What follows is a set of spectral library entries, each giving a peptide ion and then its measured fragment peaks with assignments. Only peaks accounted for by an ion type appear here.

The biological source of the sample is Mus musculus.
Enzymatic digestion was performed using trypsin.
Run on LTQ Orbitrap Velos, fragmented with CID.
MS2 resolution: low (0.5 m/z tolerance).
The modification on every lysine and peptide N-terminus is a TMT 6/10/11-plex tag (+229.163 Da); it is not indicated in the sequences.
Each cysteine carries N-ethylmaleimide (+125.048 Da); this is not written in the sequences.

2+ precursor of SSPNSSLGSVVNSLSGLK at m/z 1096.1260
376.28 [39] <y1 or a2>
546.46 [38] <y3>
633.49 [72] <y4>
746.48 [28] <y5>
789.27 [24] <b6>
833.54 [29] <y6>
894.56 [27] <y16^2>
902.47 [35] <b7>
947.60 [83] <y7>
959.51 [24] <b8>
1046.57 [91] <y8 or b9>
1087.30 [38] <parent-H2O^2>
1127.71 [27] <y9-H2O or b10-H2O>
1145.60 [60] <y9 or b10>
1232.75 [36] <y10>
1244.54 [47] <b11>
1289.70 [100] <y11>
1358.61 [38] <b12>
1402.78 [42] <y12>
1403.78 [21] <y12 isotope>
1489.72 [25] <y13>
1558.70 [30] <b14>
1576.83 [18] <y14>
1645.88 [26] <b15>
1787.90 [22] <y16>
1816.02 [28] <b17>
P(correct): 99%

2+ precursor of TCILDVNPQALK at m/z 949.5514
376.27 [23] <y1>
672.43 [17] <b3>
785.38 [77] <y5 or b4>
899.52 [37] <y6>
900.44 [100] <b5>
998.44 [60] <y7>
999.57 [97] <b6>
1000.57 [65] <b6 isotope>
1113.51 [53] <y8 or b7>
1339.68 [21] <y10>
P(correct): 99%

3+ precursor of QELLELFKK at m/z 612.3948
367.38 [10] <y2^2>
376.26 [28] <y1>
487.28 [25] <b2>
497.55 [100] <y4^2>
600.32 [19] <b3>
601.30 [10] <b3 isotope>
606.74 [36] <parent-H2O^3>
674.85 [28] <y7^2>
713.44 [19] <b4>
730.78 [53] <b8^2 or y8-H2O^2>
733.49 [15] <y2>
739.70 [76] <y8^2>
880.61 [11] <y3>
955.53 [9] <b6>
P(correct): 99%

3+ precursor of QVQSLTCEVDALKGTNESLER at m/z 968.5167
504.39 [19] <y4>
723.89 [100] <y11^2>
831.03 [18] <y13^2>
905.46 [28] <y8>
1000.29 [18] <b13^2>
1116.44 [14] <y17^2>
1223.98 [16] <y19^2>
1273.71 [25] <y20^2>
1457.70 [25] <b10>
1458.67 [20] <b10 isotope>
P(correct): 99%

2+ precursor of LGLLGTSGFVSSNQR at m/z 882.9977
343.25 [18] <b1>
400.22 [32] <b2>
485.30 [20] <a3>
513.39 [53] <b3>
591.25 [15] <y5>
626.47 [47] <b4>
683.46 [17] <b5>
690.38 [10] <y6>
784.51 [16] <b6>
871.61 [16] <b7>
874.07 [57] <parent-H2O^2>
894.45 [17] <y8>
928.59 [11] <b8>
981.41 [26] <y9>
1075.59 [27] <b9>
1082.51 [20] <y10>
1139.51 [100] <y11>
1140.47 [17] <y11 isotope>
1174.64 [37] <b10>
1252.59 [53] <y12>
1253.62 [10] <y12 isotope>
1261.71 [15] <b11>
1365.67 [14] <y13>
1422.68 [58] <y14>
1590.81 [12] <b14>
P(correct): 99%